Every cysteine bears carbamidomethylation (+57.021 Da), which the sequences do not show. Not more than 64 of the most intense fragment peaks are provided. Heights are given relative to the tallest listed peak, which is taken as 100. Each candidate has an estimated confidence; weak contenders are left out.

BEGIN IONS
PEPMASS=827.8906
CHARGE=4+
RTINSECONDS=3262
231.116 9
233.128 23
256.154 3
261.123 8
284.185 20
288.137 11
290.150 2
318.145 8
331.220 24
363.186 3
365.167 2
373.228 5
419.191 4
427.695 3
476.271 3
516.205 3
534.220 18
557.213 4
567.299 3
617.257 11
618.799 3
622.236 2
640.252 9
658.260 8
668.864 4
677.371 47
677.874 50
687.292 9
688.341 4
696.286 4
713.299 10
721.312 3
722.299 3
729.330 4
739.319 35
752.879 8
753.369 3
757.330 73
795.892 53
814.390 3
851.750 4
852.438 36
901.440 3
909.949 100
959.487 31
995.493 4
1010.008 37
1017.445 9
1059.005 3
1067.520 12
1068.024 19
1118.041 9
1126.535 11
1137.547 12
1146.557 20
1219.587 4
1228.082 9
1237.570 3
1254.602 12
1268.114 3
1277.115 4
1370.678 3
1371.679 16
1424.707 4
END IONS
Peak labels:
331.22,y2
688.34,y11 2+
795.89,y13 2+
852.44,y14 2+
909.95,y15 2+
959.49,y16 2+
1010.01,y17 2+
1067.52,y18 2+
1118.04,y19 2+
1146.56,y20 2+
1228.08,y21 2+
557.21,b5
658.26,b6
757.33,b7
427.70,b8 2+
1017.45,b9
814.39,y6-NH3
901.44,y15-NH3 2+
1059.01,y18-NH3 2+
1137.55,y20-H2O 2+
640.25,b6-H2O
739.32,b7-H2O
687.29,b13-H2O 2+
729.33,a7
233.13,internal PY-CO
261.12,internal PY
318.15,internal PYG
419.19,internal PYGT
534.22,internal PYGTD
1068.02,y18 2+ isotope
Call: CTGHTTVPYGTDTVDISQACSLIAQWDRR, probability 99%
Elemental formula: C139H218N42O48S2
Theoretical neutral mass: 3307.5350 Da
Share of listed intensity explained: 68%
Backbone bonds with an ion: 14 of 28
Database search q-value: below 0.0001
Protein match: Penicillin acylase family protein (MXAN_2906, Q1D8A6)
Residues: 581-609
Species: Myxococcus xanthus
Measured neutral mass: 3307.533 Da
Residues whose order the peaks leave open: C1-T5, S17-Q18, A19-D27

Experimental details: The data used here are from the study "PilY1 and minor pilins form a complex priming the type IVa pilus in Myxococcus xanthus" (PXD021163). Biological source: Myxococcus xanthus DK 1622. Sample details: strain: DK1622 derivative. Peptides were generated by digestion with trypsin. The instrument was Q Exactive.